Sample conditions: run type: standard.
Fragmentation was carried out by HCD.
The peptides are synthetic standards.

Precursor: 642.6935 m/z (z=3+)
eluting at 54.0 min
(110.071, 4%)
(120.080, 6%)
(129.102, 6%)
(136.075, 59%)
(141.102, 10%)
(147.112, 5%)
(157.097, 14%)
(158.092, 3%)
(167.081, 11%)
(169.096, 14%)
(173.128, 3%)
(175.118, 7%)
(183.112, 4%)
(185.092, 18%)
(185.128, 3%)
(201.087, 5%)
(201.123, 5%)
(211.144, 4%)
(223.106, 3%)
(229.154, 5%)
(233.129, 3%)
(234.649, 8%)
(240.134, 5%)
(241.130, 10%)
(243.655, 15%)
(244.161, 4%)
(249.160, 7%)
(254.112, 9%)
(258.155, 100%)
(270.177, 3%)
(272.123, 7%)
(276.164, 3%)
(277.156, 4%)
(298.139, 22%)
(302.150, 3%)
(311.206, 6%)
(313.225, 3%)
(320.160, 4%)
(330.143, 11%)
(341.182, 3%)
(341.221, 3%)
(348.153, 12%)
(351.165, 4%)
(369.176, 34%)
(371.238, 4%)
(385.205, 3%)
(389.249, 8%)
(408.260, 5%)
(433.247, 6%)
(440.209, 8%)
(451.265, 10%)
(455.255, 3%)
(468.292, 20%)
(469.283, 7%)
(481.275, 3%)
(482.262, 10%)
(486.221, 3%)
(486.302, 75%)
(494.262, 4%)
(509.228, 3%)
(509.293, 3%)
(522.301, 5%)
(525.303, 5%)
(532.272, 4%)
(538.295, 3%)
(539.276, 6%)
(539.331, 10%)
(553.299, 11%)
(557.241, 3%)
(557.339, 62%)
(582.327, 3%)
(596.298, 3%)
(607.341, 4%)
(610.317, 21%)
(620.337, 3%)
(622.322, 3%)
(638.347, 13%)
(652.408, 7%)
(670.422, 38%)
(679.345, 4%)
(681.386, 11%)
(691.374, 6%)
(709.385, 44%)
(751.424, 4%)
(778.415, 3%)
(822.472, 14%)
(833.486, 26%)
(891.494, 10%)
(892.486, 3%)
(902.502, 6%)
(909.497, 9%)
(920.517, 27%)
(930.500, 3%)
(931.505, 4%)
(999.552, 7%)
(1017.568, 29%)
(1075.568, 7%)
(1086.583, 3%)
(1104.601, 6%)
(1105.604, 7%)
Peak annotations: 175.118 y1 +R, 276.164 y2 +T, 389.249 y3 +L, 486.302 y4 +P, 243.655 y4²⁺, 557.339 y5 +A, 670.422 y6 +L, 833.486 y7 +Y, 920.517 y8 +S, 1017.568 y9 +P, 509.293 y9²⁺, 1104.601 y10 +S, 169.096 b2 +AP, 240.134 b3 +A, 369.176 b4 +E, 440.209 b5 +A, 553.299 b6 +L, 610.317 b7 +G, 709.385 b8 +V, 822.472 b9 +L, 909.497 b10 +S, 158.092 y1-NH3, 258.155 y2-H2O, 371.238 y3-H2O, 468.292 y4-H2O, 234.649 y4-H2O²⁺, 539.331 y5-H2O, 652.408 y6-H2O, 902.502 y8-H2O, 999.552 y9-H2O, 1086.583 y10-H2O, 351.165 b4-H2O, 691.374 b8-H2O, 891.494 b10-H2O, 1075.568 b12-H2O, 141.102 a2, 341.182 a4, 525.303 a6, 582.327 a7, 681.386 a8, 129.102 GV-CO internal, 157.097 GV internal, 167.081 SP-H2O internal, 173.128 LS-CO internal, 183.112 LS-H2O internal, 185.092 SP internal, 185.128 AL internal, 201.087 AE internal, 201.123 LS internal, 211.144 PL internal, 249.160 YL-CO internal, 254.112 AEA-H2O internal, 272.123 AEA internal, 277.156 YL internal, 298.139 PAE internal, 330.143 PSY-H2O internal, 348.153 PSY internal, 385.205 AEAL internal, 482.262 PAEAL internal, 532.272 PSYLA internal, 136.075 immonium Y, 1105.604 y10 M+1
Proposed peptide: APAEALGVLSPSYLAPLTR (confidence 0.99)
Chemical formula: C88H144N22O26
Error: -1.8 ppm
Intensity explained: 84%
Cleavages seen: 17 of 18